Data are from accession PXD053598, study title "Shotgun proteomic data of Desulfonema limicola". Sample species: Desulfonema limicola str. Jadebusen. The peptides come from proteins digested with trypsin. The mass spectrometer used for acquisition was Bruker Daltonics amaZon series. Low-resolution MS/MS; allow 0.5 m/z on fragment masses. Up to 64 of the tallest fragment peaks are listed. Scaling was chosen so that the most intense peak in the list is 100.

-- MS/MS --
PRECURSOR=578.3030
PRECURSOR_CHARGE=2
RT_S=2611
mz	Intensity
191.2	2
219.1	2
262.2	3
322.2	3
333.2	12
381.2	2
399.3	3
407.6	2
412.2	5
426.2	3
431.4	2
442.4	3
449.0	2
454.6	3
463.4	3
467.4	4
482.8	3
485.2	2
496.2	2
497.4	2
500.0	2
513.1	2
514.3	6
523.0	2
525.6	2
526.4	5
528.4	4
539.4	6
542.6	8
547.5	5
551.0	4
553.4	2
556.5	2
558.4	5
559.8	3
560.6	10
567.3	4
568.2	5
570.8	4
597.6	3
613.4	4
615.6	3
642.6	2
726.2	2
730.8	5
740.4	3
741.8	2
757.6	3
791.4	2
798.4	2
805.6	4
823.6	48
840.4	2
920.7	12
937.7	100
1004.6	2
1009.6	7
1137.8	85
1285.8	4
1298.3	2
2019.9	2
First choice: AFNPIVDHDK
Chance of being right: 99%
Formula: C52H78N14O16; Calculated mass: 1154.5720 Da; Cleavages seen: 7 of 9; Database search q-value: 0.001; Protein match: 4Fe-4S cluster protein (dnl_04320, A0A975B3P3); Organism: Desulfonema limicola; Neutral mass: 1154.591 Da; Order not fixed by the main ion series: A1-F2, P4-I5
Fragment ions: 262.2 = y2; 399.3 = y3; 514.3 = y4; 613.4 = y5; 823.6 = y7; 937.7 = y8; 219.1 = b2; 333.2 = b3; 642.6 = b6; 757.6 = b7; 1009.6 = b9; 381.2 = y3-18; 496.2 = y4-18; 805.6 = y7-18; 920.7 = y8-17; 412.2 = b4-18; 526.4 = b5-17; 740.4 = b7-17; 191.2 = a2